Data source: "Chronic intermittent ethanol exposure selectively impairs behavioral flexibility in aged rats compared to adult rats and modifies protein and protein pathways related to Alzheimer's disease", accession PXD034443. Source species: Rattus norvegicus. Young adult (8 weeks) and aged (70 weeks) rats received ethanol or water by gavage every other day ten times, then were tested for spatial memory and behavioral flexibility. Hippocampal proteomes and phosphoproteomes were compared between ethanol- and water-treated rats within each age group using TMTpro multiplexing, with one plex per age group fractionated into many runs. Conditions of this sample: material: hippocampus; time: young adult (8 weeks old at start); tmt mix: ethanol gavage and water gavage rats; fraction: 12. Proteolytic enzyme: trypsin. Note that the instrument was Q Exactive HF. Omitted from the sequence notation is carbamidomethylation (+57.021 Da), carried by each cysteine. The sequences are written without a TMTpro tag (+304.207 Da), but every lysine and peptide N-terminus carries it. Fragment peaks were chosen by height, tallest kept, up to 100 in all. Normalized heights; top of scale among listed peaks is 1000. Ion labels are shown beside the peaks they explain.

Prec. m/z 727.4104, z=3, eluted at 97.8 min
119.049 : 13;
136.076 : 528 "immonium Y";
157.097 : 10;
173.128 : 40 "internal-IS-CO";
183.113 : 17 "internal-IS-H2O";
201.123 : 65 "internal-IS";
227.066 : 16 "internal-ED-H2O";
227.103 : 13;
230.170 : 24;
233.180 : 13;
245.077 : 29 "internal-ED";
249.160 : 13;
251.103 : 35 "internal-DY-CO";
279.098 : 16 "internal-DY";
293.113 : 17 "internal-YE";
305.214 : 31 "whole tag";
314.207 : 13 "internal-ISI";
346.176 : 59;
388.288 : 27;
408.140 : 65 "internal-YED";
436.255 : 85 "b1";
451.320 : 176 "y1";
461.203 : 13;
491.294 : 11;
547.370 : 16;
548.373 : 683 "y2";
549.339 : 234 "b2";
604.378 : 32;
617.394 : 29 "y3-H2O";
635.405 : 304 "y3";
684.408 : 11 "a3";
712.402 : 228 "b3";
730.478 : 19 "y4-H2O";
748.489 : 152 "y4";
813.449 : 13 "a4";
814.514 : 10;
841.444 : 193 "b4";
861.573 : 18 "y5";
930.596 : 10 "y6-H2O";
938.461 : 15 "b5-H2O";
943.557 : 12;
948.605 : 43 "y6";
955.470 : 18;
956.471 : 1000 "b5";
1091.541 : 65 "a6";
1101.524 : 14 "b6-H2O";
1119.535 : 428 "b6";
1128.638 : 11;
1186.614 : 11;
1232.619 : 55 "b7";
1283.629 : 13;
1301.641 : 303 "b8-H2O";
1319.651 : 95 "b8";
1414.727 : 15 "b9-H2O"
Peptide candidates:
- MIYEDYISILSPK - 99%
Molecular formula: C89[13C]14H164N16[15N]4O28S
Explained intensity: 94%
Backbone bonds with an ion: 12 of 12
Protein's organism: Rattus norvegicus
Residues whose order the peaks leave open: none